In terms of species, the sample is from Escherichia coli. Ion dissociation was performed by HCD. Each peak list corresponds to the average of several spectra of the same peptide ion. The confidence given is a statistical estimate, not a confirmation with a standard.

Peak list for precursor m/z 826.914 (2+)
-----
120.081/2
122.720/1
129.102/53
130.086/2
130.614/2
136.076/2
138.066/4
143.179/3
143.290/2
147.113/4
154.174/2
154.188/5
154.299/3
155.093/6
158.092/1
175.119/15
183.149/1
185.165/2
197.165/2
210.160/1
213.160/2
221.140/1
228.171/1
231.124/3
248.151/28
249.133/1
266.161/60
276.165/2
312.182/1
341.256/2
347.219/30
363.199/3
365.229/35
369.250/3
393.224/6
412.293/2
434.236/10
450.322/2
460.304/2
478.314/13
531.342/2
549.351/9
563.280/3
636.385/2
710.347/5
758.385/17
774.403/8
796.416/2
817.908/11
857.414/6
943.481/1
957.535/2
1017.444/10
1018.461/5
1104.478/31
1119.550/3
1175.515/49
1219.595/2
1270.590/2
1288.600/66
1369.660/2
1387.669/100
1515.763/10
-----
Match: HKVIASC[Carbamidomethyl]FFEASTR
Match confidence: 99%
Calculated mass: 1651.8141 Da
Backbone bonds with an ion: 13 of 13
Protein: Aspartate carbamoyltransferase catalytic subunit (pyrB, P0A786)
Taxon: Escherichia coli
Fragment matches: [(175.12, "y1"), (276.17, "y2"), (363.20, "y3"), (434.24, "y4"), (563.28, "y5"), (710.35, "y6"), (857.41, "y7"), (1017.44, "y8"), (1104.48, "y9"), (1175.52, "y10"), (1288.60, "y11"), (1387.67, "y12"), (1515.76, "y13"), (758.39, "y13++"), (266.16, "b2"), (365.23, "b3"), (478.31, "b4"), (549.35, "b5"), (636.39, "b6"), (796.42, "b7"), (943.48, "b8"), (1219.60, "b10"), (158.09, "y1-NH3"), (1270.59, "y11-H2O"), (1369.66, "y12-H2O"), (248.15, "b2-H2O"), (249.13, "b2-NH3"), (347.22, "b3-H2O"), (460.30, "b4-H2O"), (531.34, "b5-H2O"), (450.32, "a4"), (817.91, "precursor-H2O++"), (185.17, "VI-CO internal"), (213.16, "VI internal"), (228.17, "KV internal"), (341.26, "KVI internal"), (412.29, "KVIA internal"), (120.08, "imm(F)"), (1018.46, "y8 isotope")]